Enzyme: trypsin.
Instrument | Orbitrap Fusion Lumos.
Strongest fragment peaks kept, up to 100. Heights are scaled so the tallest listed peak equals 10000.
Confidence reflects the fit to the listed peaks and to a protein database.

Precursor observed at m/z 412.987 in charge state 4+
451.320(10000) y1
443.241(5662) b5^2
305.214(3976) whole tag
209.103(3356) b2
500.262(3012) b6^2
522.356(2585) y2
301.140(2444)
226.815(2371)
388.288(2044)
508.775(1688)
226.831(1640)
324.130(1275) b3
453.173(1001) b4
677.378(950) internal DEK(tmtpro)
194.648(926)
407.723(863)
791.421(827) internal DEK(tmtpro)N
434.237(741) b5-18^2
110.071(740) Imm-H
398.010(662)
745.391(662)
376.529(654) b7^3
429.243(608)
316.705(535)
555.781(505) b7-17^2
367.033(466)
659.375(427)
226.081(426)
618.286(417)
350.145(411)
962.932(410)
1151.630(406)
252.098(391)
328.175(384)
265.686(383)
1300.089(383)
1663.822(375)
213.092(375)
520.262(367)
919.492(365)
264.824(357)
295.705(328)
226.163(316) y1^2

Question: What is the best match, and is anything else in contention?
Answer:
1) AHDEK(tmtpro)NQAK(tmtpro) - confident

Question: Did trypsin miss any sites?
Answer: Total missed: 1 (after K5).

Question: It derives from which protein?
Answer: Small ribosomal subunit protein uS17 (rpsQ, Q6MJ23), residues 51 to 59.

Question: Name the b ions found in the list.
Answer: b2, b3, b4, b5, b6 and b7.

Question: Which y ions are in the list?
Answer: y1 and y2.